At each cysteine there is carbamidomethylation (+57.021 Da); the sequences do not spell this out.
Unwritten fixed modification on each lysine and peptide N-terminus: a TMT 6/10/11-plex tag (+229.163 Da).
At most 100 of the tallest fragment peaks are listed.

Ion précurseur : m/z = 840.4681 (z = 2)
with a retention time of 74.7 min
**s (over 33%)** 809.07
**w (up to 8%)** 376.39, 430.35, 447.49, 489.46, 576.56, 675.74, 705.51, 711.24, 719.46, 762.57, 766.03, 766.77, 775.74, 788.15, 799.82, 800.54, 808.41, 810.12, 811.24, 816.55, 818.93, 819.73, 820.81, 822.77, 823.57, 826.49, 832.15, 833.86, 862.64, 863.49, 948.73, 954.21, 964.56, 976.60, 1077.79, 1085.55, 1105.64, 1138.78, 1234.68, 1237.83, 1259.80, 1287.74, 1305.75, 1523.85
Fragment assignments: 376.39 y(1)
Best hit: QM[Oxidation]VEEIESLK (prob. 90%)
Elemental formula: C67[13C]8H128N14[15N]2O24S; Calculated mass: 1678.9217 Da; Precursor error: -0.0 ppm; Matched intensity: 2%; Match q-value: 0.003; Protein: Myocardial zonula adherens protein (Myzap, Q3UIJ9); Protein positions: 369-378; Taxon: Mus musculus; Observed mass: 1678.922 Da

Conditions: Species of origin: Mus musculus. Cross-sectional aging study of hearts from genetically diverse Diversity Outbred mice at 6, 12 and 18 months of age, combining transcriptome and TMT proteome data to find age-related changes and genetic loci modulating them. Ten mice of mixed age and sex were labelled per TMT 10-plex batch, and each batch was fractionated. Sample details: strain: Diversity Outbred; material: heart; mixed in run: 10 mice of ages 6, 12 and 18 months, both sexes. Cleaved with trypsin. Peptides were fragmented with CID and the spectra were recorded on Orbitrap Fusion. Expect fragment mass errors of up to 0.5 m/z.